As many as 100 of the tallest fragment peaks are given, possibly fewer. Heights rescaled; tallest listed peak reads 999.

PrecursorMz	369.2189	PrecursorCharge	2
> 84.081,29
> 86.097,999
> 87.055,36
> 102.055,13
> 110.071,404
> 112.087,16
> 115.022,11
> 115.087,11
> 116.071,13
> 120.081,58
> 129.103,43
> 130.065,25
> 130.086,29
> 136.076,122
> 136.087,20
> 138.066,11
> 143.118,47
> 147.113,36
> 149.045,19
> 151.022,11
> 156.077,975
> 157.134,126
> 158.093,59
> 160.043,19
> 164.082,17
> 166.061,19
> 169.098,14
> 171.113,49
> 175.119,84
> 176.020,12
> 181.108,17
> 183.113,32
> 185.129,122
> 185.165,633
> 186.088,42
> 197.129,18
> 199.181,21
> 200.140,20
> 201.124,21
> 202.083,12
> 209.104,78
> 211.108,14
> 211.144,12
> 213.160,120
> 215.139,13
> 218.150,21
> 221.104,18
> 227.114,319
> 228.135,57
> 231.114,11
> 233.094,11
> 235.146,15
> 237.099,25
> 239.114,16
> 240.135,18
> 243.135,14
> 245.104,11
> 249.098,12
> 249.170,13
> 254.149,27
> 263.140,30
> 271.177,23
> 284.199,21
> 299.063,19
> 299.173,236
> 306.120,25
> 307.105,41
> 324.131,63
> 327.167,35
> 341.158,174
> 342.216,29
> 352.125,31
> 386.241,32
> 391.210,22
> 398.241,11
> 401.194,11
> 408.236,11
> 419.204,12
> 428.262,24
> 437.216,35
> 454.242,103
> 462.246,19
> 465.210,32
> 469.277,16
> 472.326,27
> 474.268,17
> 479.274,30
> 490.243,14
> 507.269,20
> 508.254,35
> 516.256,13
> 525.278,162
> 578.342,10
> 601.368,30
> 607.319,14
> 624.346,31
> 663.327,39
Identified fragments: 156.077 -> y1 +H, 227.114 -> y2 +A, 341.158 -> y3 +N, 454.242 -> y4 +L, 525.278 -> y5 +A, 263.140 -> y5^2, 624.346 -> y6 +V, 213.160 -> b2 +IV, 284.199 -> b3 +A, 138.066 -> y1-18, 209.104 -> y2-18, 324.131 -> y3-17, 437.216 -> y4-17, 508.254 -> y5-17, 607.319 -> y6-17, 185.165 -> a2, 143.118 -> internal-VA-28, 157.134 -> internal-AL-28, 158.093 -> internal-NA-28, 171.113 -> internal-VA, 185.129 -> internal-AL, 186.088 -> internal-NA, 200.140 -> internal-LN-28, 228.135 -> internal-LN, 299.173 -> internal-ALN, 398.241 -> internal-VALN, 86.097 -> imm. L/I, 87.055 -> imm. N, 110.071 -> imm. H
Candidate: IVALNAH
Probability correct: 99%
Modifications: none
Chemical formula: C33H56N10O9
Error: +0.1 ppm
Share of listed intensity explained: 76%
Backbone bonds with an ion: 6 of 6
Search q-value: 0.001
Peptide ends: one end was not made by the enzyme

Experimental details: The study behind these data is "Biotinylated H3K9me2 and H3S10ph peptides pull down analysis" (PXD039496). Taxonomy: Mus musculus. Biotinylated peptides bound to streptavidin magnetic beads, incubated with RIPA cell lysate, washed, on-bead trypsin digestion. Conditions of this sample: strain: EGFP-SSC cell line; material: spermatogonial stem cell lysate; treatment: H3K9me2 peptide bait; time: 48 h differentiation co-culture; extract: biotin-streptavidin peptide pull-down, on-bead digest. Cleaved with trypsin. What were the spectra measured on? Orbitrap Fusion Lumos. Multiply charged fragments may be listed at their singly charged m/z, since the data were charge-deconvoluted.